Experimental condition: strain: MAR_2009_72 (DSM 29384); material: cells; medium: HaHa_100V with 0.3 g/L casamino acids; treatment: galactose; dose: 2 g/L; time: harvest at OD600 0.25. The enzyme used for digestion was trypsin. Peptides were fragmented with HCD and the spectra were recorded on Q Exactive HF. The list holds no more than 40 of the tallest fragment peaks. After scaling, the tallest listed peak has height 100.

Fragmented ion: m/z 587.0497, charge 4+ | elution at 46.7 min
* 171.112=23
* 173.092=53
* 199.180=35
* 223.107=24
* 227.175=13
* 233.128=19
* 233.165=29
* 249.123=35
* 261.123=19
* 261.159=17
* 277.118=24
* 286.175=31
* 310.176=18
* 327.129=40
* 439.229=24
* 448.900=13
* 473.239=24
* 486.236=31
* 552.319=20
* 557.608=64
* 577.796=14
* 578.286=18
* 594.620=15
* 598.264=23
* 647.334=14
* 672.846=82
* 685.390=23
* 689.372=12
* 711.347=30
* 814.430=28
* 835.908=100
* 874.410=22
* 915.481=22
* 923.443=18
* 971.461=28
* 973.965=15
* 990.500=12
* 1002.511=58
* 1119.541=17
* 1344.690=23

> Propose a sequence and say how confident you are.
TAIIFEPNDPKEEATHITYR (confidence 99%)

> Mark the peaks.
439.229 is y3, 689.372 is y5, 990.500 is y8, 1119.541 is y9, 1344.690 is y11, 672.846 is y11²⁺, 448.900 is y11³⁺, 835.908 is y14²⁺, 557.608 is y14³⁺, 973.965 is y16²⁺, 173.092 is b2, 286.175 is b3, 199.180 is int. II-CO, 227.175 is int. II, 233.165 is int. IF-CO, 249.123 is int. FE-CO, 261.159 is int. IF, 277.118 is int. FE, 327.129 is int. PND
Apparently also in the isolation window: GLSTEVLYYK/2 at m/z 586.81, with 171.112 is b2, 310.176 is y2, 473.239 is y3, 685.390 is y5, 814.430 is y6, 915.481 is y7, 1002.511 is y8